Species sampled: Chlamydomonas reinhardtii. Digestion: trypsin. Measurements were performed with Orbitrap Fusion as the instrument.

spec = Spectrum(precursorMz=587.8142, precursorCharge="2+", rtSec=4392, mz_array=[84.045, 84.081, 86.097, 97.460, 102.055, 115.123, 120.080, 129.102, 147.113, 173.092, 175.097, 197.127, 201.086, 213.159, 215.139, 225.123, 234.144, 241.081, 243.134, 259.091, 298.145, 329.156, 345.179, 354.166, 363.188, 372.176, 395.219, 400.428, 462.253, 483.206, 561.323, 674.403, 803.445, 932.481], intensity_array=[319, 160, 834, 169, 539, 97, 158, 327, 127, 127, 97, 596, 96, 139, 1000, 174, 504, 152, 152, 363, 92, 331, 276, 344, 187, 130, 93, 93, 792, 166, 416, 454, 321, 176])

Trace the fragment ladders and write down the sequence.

A neutral mass of 1173.614 Da follows from the precursor at m/z 587.8142 with charge 2+.

The y series is read from the C-terminus and starts from water plus a proton (19.018):
y1 147.113: +128.095 = K
y2 234.144: +87.031 = S
y3 363.188: +129.044 = E
y4 462.253: +99.065 = V
y5 561.323: +99.070 = V
y6 674.403: +113.080 = L/I
y7 803.445: +129.042 = E
y8 932.481: +129.036 = E
Gap from the last y ion to MH+: 242.14 = perhaps E + L/I, or K + N (order unknown)

The b-ion series, read from the N-terminus, with a start of 1.007 (one proton):
b2 243.134: +242.127 = perhaps E + L/I, or K + N (order unknown)
b3 372.176: +129.042 = E

That gives <gap 242.127>EELVVESK; these steps do not settle the rest. L = Leu or Ile.

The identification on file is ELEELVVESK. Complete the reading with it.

Gap 242.127 -> EL (242.127)
Total: 1173.613 Da calculated, 1173.614 Da from the precursor.

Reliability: 0.99
Peaks accounted for:
| m/z | ion |
|---|---|
| 215.14 | a2+ |
| 86.10 | immonium L/I |
| 462.25 | y4+ |
| 102.06 | a1+ |
| 234.14 | y2+ |
| 674.40 | y6+ |
| 561.32 | y5+ |
| 259.09 | internal-EE |
| 354.17 | b3-H2O+ |
| 129.10 | y1-H2O+ |
| 803.45 | y7+ |
| 84.05 | immonium E-H2O |
| 345.18 | y3-H2O+ |
| 363.19 | y3+ |
| 932.48 | y8+ |
| 225.12 | b2-H2O+ |
| 483.21 | b4-H2O+ |
| 84.08 | immonium K-NH3 |
| 241.08 | internal-EE-H2O |
| 243.13 | b2+ |
| 213.16 | internal-LV |
| 372.18 | b3+ |
| 147.11 | y1+ |